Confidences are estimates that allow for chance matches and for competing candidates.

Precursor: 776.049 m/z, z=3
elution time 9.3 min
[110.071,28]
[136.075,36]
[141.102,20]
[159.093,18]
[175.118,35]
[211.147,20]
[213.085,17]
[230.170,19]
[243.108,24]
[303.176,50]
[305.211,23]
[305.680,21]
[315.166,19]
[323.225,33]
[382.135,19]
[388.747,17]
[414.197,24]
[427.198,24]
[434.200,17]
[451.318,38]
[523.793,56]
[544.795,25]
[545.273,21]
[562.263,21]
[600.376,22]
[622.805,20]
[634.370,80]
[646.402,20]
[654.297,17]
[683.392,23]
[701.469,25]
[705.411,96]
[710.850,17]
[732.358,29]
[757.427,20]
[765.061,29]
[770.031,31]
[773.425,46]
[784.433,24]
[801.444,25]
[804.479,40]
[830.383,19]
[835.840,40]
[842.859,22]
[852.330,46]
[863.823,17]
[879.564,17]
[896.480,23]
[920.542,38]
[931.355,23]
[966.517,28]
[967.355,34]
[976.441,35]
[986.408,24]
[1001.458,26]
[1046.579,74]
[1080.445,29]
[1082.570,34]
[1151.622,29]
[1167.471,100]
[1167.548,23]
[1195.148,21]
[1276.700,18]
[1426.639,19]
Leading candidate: [TMTpro]-ISEAVNQISLDEC[Carbamidomethyl]MEQR
How sure: 99%
Modified residues: a TMTpro tag on the N-terminus and carbamidomethylation on C13 | Molecular formula: C89[13C]7H161N25[15N]2O35S2 | Theoretical neutral mass: 2325.1265 Da | Explained intensity: 34% | Backbone bonds with an ion: 10 of 16 | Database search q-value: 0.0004 | Protein match: Putative ATP-dependent RNA helicase DHX57 (DHX57, Q6P158) | Organism: Homo sapiens | Residues the ladder does not order: I1-E3, N6-Q7, E12-E15
Peak annotations: y1 175.118; y2 303.176; y6 852.330; y7 967.355; y8 1080.445; y9 1167.471; b3 634.370; b4 705.411; b5 804.479; b7 1046.579; precursor-H2O+++ 770.031; int EAVN 414.197; tag ion 305.211

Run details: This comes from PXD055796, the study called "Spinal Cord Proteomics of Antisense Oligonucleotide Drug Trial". Species of origin: Homo sapiens. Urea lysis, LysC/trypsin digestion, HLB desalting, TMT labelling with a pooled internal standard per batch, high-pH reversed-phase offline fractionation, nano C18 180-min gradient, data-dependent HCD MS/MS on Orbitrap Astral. The sample: run type: fraction series; material: spinal cord tissue; extract: high-pH reversed-phase peptide fraction; fraction: 58. The digest was prepared with trypsin. Fragment spectra were generated by HCD and measured on Orbitrap Astral.